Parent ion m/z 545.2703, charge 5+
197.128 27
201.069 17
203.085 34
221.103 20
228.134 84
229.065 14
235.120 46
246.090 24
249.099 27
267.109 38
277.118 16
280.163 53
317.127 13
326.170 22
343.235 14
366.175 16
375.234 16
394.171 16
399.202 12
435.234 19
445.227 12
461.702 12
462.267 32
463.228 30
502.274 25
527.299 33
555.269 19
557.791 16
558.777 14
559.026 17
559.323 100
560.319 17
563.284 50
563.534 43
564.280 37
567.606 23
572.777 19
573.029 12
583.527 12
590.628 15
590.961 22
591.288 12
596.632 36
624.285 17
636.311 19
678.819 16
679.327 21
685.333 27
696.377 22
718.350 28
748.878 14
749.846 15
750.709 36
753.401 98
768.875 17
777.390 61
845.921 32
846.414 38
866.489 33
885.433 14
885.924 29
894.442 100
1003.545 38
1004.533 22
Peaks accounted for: internal-PV = 197.128, internal-AM = 203.085, b3 = 228.134, internal-HP = 235.120, internal-MN = 246.090, internal-EH-H2O = 249.099, internal-EH = 267.109, y5(2+) = 280.163, internal-AMN = 317.127, internal-PVE = 326.170, internal-VEH = 366.175, y3 = 375.234, y4 = 462.267, internal-PVEH = 463.228, y9(2+) = 502.274, y10-NH3(2+) = 557.791, y5 = 559.323, y16(3+) = 564.280, y17(3+) = 596.632, y19(3+) = 685.333, y6 = 696.377, y20(3+) = 718.350, y14(2+) = 748.878, y21(3+) = 750.709, y7 = 753.401, y15-NH3(2+) = 768.875, y15(2+) = 777.390, y16(2+) = 845.921, y8 = 866.489, y17-H2O(2+) = 885.433, y17-NH3(2+) = 885.924, y17(2+) = 894.442, y9 = 1003.545
Matches:
- GVAMNPVEHPHGGGNHQHIGHPSTVR (confident, 99%)
Mods: none
Calculated monoisotopic mass: 2721.3055 Da
Intensity explained: 67%
Backbone bonds with an ion: 15 of 25
Protein: Large ribosomal subunit protein uL2 (rpl-8, Q9XVF7)
Taxon: Caenorhabditis elegans
Order not shown by the fragments: G1-A3, M4-N5, E8-H9, G13-Q17, T24-R26

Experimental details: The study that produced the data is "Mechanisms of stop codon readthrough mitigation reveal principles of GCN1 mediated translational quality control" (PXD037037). Species listed for the study: Caenorhabditis elegans and Homo sapiens. The peptides come from proteins digested with trypsin. Instrument: Q Exactive HF (fragmentation by HCD).